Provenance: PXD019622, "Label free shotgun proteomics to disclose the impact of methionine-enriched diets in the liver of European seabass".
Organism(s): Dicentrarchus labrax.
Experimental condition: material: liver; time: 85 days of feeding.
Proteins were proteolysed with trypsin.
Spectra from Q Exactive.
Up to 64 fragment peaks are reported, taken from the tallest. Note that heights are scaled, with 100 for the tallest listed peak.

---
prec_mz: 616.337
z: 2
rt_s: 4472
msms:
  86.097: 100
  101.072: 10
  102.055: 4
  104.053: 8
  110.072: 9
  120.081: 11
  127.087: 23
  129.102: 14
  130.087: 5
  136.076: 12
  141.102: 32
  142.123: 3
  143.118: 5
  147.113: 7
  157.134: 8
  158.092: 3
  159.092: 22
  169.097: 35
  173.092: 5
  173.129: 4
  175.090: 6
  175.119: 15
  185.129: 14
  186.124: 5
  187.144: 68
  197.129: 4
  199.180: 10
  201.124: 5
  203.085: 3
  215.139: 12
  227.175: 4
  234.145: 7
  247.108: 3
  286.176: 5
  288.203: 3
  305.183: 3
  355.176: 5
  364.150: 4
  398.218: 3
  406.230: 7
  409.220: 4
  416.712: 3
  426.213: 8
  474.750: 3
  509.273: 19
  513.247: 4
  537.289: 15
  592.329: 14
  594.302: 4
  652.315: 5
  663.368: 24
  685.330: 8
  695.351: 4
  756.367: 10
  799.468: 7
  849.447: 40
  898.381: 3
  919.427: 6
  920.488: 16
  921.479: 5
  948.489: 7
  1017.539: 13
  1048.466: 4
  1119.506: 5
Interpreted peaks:
86.097 L/I immonium
129.102 y1-H2O
130.087 y1-NH3
141.102 int PA-CO
147.113 y1
159.092 W immonium
169.097 int PA
173.092 int TA
173.129 int VT-CO
187.144 a2
197.129 b2-H2O
201.124 int VT
215.139 b2
234.145 y2
305.183 y3
355.176 int PAW
406.230 y4
416.712 y8-NH3(2+)
426.213 int PAWA
509.273 y10(2+)
513.247 int PAWAS
592.329 y6
663.368 y7
849.447 y8
920.488 y9
1017.539 y10
Top candidate: TIPAWASVTASK (confident)
Explained intensity: 64%; Bonds covered: 9 of 11; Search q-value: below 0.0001; Organism: Dicentrarchus labrax; Precursor neutral mass: 1230.659 Da
Probable second peptide in the scan: IAEYAFEYAR (2+), giving y1 175.119, b2 185.129, y3 409.220, y5 685.330, y6 756.367, y7 919.427, y9 1119.506